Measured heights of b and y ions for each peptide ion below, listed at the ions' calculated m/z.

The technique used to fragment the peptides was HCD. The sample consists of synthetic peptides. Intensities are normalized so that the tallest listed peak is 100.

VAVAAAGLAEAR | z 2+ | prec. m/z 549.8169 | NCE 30
171.11   81.0 (b2)
246.16   2.0 (y2)
270.18   46.0 (b3)
341.22   22.0 (b4)
379.71   3.0 (y8++)
412.26   13.0 (b5)
415.23   2.0 (y9++)
446.24   17.0 (y4)
464.76   7.0 (y10++)
483.29   7.0 (b6)
616.34   1.0 (y6)
687.38   100.0 (y7)
758.42   83.0 (y8)
829.45   86.0 (y9)
928.52   25.0 (y10)
999.56   7.0 (y11)

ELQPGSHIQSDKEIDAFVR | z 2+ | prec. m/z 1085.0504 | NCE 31
175.12   12.0 (y1)
243.13   3.0 (b2)
274.19   3.0 (y2)
371.19   4.0 (b3)
421.26   3.0 (y3)
492.29   36.0 (y4)
590.30   1.0 (y10++)
607.32   5.0 (y5)
710.88   1.0 (y12++)
720.40   7.0 (y6)
749.36   8.0 (b7)
779.40   10.0 (y13++)
822.92   5.0 (y14++)
849.45   5.0 (y7)
851.43   3.0 (y15++)
862.44   6.0 (b8)
899.96   100.0 (y16++)
963.99   2.0 (y17++)
977.54   16.0 (y8)
990.50   2.0 (b9)
1020.53   3.0 (y18++)
1092.57   5.0 (y9)
1179.60   13.0 (y10)
1192.56   3.0 (b11)
1307.66   24.0 (y11)
1420.74   12.0 (y12)
1557.80   5.0 (y13)
1644.83   2.0 (y14)
1677.81   3.0 (b15)
1701.86   2.0 (y15)
1798.91   10.0 (y16)

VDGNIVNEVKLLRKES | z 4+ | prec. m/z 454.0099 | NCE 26
106.05   2.0 (y1)
215.10   14.0 (b2)
272.12   2.0 (b3)
363.19   1.0 (y3)
386.17   6.0 (b4)
405.91   4.0 (y10+++)
437.28   4.0 (y7++)
438.93   6.0 (y11+++)
476.62   7.0 (y12+++)
486.81   9.0 (y8++)
499.25   14.0 (b5)
514.64   6.0 (y13+++)
519.29   2.0 (y4)
533.65   20.0 (y14+++)
551.33   9.0 (y9++)
571.99   27.0 (y15+++)
608.36   100.0 (y10++)
632.37   3.0 (y5)
657.89   87.0 (y11++)
714.43   32.0 (y12++)
745.46   5.0 (y6)
771.45   7.0 (y13++)
799.96   2.0 (y14++)
873.55   4.0 (y7)
972.62   2.0 (y8)

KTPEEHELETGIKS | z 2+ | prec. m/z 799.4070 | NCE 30
230.15   8.0 (b2)
234.14   27.0 (y2)
347.23   2.0 (y3)
404.25   4.0 (y4)
456.25   1.0 (b4)
505.30   8.0 (y5)
547.26   1.0 (b9++)
571.79   2.0 (y10++)
585.29   2.0 (b5)
597.79   2.0 (b10++)
626.30   14.0 (b11++)
634.34   4.0 (y6)
636.31   3.0 (y11++)
682.84   11.0 (b12++)
684.84   100.0 (y12++)
722.35   2.0 (b6)
735.36   24.0 (y13++)
746.89   11.0 (b13++)
747.42   7.0 (y7)
851.39   3.0 (b7)
876.47   5.0 (y8)
964.47   2.0 (b8)
1013.53   7.0 (y9)
1093.52   6.0 (b9)
1142.57   5.0 (y10)
1194.56   2.0 (b10)
1251.59   6.0 (b11)
1271.61   1.0 (y11)
1364.67   11.0 (b12)
1368.66   15.0 (y12)

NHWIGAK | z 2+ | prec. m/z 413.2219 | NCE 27
147.11   43.0 (y1)
218.15   10.0 (y2)
252.11   89.0 (b2)
275.17   40.0 (y3)
356.20   84.0 (y6++)
388.26   29.0 (y4)
438.19   31.0 (b3)
551.27   6.0 (b4)
574.33   100.0 (y5)
608.29   15.0 (b5)
679.33   15.0 (b6)
711.39   5.0 (y6)

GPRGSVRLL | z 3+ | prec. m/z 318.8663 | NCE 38
132.10   27.0 (y1)
155.08   12.0 (b2)
156.09   9.0 (b3++)
245.19   13.0 (y2)
311.18   28.0 (b3)
355.71   32.0 (b7++)
368.20   11.0 (b4)
400.76   26.0 (y7++)
401.29   100.0 (y3)
449.29   11.0 (y8++)
455.24   20.0 (b5)
500.36   39.0 (y4)
554.30   19.0 (b6)
587.39   11.0 (y5)
644.41   26.0 (y6)

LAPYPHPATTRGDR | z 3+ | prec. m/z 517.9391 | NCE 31
175.12   6.0 (y1)
185.13   6.0 (b2)
437.23   24.0 (y8++)
505.76   8.0 (y9++)
554.29   100.0 (y10++)
635.82   11.0 (y11++)
684.34   35.0 (y12++)
719.86   2.0 (y13++)
873.45   4.0 (y8)

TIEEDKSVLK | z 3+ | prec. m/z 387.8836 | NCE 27
147.11   57.1 (y1)
215.14   30.3 (b2)
260.20   25.0 (y2)
287.70   3.6 (y5++)
345.21   12.5 (y6++)
359.27   5.4 (y3)
409.73   10.7 (y7++)
446.30   21.4 (y4)
474.26   100.0 (y8++)
530.80   55.4 (y9++)
574.39   10.7 (y5)
689.42   32.2 (y6)
803.38   3.6 (b7)
818.46   30.3 (y7)
947.50   19.6 (y8)

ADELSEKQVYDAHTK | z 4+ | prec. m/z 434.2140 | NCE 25
147.11   5.0 (y1)
187.07   49.0 (b2)
193.11   2.0 (y3++)
228.63   19.0 (y4++)
248.16   10.0 (y2)
286.15   3.0 (y5++)
316.11   12.0 (b3)
363.86   2.0 (y9+++)
367.68   19.0 (y6++)
385.22   12.0 (y3)
406.88   2.0 (y10+++)
417.21   9.0 (y7++)
435.89   29.0 (y11+++)
456.26   17.0 (y4)
473.58   22.0 (y12+++)
516.59   3.0 (y13+++)
545.29   13.0 (y9++)
554.94   28.0 (y14+++)
571.28   51.0 (y5)
609.81   9.0 (y10++)
653.33   100.0 (y11++)
709.87   57.0 (y12++)
734.35   56.0 (y6)
833.42   13.0 (y7)
901.43   2.0 (b8)
961.47   7.0 (y8)

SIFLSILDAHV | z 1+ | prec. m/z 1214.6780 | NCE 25
255.15   40.0 (y2)
326.18   29.0 (y3)
348.19   17.0 (b3)
441.21   44.0 (y4)
548.31   29.0 (b5)
554.29   54.0 (y5)
661.39   13.0 (b6)
667.38   20.0 (y6)
754.41   24.0 (y7)
774.48   15.0 (b7)
889.50   29.0 (b8)
960.54   20.0 (b9)
1014.56   12.0 (y9)
1097.60   100.0 (b10)

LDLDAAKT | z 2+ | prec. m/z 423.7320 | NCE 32
120.07   15.0 (y1)
229.12   100.0 (b2)
248.16   68.0 (y2)
309.68   2.0 (y6++)
319.20   23.0 (y3)
342.20   1.0 (b3)
390.23   32.0 (y4)
457.23   3.0 (b4)
505.26   45.0 (y5)
618.35   53.0 (y6)
733.37   57.0 (y7)

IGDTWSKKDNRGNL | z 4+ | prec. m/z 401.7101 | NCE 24
132.10   3.0 (y1)
171.11   2.0 (b2)
406.55   1.0 (y10+++)
434.56   2.0 (b11+++)
440.23   15.0 (y11+++)
472.77   2.0 (y8++)
478.58   9.0 (y12+++)
491.58   27.0 (b13+++)
497.58   100.0 (y13+++)
516.28   14.0 (y9++)
573.31   1.0 (y5)
609.32   11.0 (y10++)
659.85   9.0 (y11++)
688.34   1.0 (y6)

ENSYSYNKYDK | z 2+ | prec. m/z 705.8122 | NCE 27
147.11   22.6 (y1)
244.09   25.8 (b2)
262.14   24.2 (y2)
331.12   22.6 (b3)
425.20   24.2 (y3)
459.22   6.5 (y7++)
494.19   3.2 (b4)
540.75   11.3 (y8++)
553.30   12.9 (y4)
581.22   3.2 (b5)
584.27   48.4 (y9++)
641.29   41.9 (y10++)
667.34   22.6 (y5)
830.40   33.9 (y6)
917.44   100.0 (y7)
1080.50   41.9 (y8)
1149.48   12.9 (b9)
1167.53   56.4 (y9)
1264.51   21.0 (b10)
1281.57   1.6 (y10)

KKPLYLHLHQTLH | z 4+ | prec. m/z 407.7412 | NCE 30
129.10   45.0 (b2++)
156.08   100.0 (y1)
249.64   6.0 (y4++)
257.20   5.0 (b2)
269.16   13.0 (y2)
295.83   9.0 (y7+++)
315.70   2.0 (b5++)
318.17   18.0 (y5++)
333.52   5.0 (y8+++)
370.21   17.0 (y3)
374.71   17.0 (y6++)
377.57   4.0 (b9+++)
387.88   7.0 (y9+++)
420.25   4.0 (b10+++)
440.77   6.0 (b7++)
443.24   63.0 (y7++)
453.93   2.0 (b11+++)
457.92   78.0 (y11+++)
467.33   3.0 (b4)
497.32   4.0 (b8++)
498.27   14.0 (y4)
499.78   41.0 (y8++)
500.62   19.0 (y12+++)
565.85   5.0 (b9++)
581.31   45.0 (y9++)
630.40   4.0 (b5)
635.33   24.0 (y5)
637.85   23.0 (y10++)
680.40   1.0 (b11++)
686.38   18.0 (y11++)
743.48   1.0 (b6)
748.41   13.0 (y6)
885.47   4.0 (y7)
998.55   2.0 (y8)